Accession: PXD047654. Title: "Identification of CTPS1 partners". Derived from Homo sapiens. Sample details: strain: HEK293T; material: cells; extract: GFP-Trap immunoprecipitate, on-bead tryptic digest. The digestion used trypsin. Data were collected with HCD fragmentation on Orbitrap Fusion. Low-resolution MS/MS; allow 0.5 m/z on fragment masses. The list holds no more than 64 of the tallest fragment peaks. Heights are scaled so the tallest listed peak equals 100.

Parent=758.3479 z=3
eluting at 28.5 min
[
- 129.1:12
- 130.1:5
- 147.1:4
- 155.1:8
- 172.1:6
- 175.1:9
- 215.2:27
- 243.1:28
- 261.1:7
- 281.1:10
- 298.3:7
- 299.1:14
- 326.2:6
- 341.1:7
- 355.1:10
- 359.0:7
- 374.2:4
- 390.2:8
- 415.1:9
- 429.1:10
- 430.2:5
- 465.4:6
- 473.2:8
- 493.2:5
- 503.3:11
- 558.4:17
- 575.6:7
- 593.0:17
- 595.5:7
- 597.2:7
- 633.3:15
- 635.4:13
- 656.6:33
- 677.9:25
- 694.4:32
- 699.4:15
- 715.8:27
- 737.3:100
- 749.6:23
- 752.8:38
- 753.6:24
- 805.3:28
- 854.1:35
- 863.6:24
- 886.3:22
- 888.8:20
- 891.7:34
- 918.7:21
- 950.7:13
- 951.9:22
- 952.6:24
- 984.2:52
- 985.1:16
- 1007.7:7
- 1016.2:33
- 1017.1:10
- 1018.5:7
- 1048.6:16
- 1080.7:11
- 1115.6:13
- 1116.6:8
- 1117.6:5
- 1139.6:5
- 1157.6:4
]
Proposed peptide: LEMEM[Oxidation]EAARHEHQVM[Oxidation]LMR
Certainty: uncertain
Alternative assignments: LEMEM[Oxidation]EAARHEHQVMLM[Oxidation]R (outside chance)
From protein: Non-POU domain-containing octamer-binding protein (NONO, Q15233); Species: Homo sapiens; Precursor neutral mass: 2272.022 Da
Matched peaks (first sequence): {"175.1": "y1+", "215.2": "a2+", "243.1": "b2+", "374.2": "b3+", "503.3": "b4+", "656.6": "b16+++", "677.9": "y16+++", "805.3": "b13++", "854.1": "b14++", "886.3": "y14++", "950.7": "y15++", "984.2": "b16++", "1016.2": "y16++", "1080.7": "y17++"}